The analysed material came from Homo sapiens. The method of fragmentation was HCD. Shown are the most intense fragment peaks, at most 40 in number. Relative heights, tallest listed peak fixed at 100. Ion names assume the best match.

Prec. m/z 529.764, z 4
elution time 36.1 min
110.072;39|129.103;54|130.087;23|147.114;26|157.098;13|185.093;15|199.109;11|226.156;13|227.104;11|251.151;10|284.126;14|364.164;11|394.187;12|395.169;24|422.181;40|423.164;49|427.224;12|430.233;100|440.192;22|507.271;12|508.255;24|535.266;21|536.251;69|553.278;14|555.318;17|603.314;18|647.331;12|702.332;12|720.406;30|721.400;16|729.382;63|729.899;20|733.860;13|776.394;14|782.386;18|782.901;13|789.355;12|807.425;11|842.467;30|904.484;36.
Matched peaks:
mz,ion
147.114,y1
430.233,y4
729.382,y7
842.467,y8
603.314,y11 2+
733.860,y14 2+
782.386,y15 2+
440.192,b4
553.278,b5
129.103,y1-H2O
130.087,y1-NH3
422.181,b4-H2O
423.164,b4-NH3
535.266,b5-H2O
536.251,b5-NH3
157.098,int. PS-CO
185.093,int. PS
199.109,int. PE-CO
227.104,int. PE
251.151,int. HL
284.126,int. EPG
364.164,int. PEH
110.072,immonium H
Top hit: QSSHLPSSSPEHLGLEPGEK
Confidence in the match: strong, 90%
Elemental formula: C90H142N26O33 | Theoretical neutral mass: 2115.0233 Da | Bonds covered: 8 of 19 | Source protein: Interleukin-4 receptor subunit alpha (IL4R, P24394) | Location: 666-685 | Taxon: Homo sapiens | Precursor neutral mass: 2115.027 Da | Residues whose order the peaks leave open: Q1-H4, P10-H12, G14-E16, P17-E19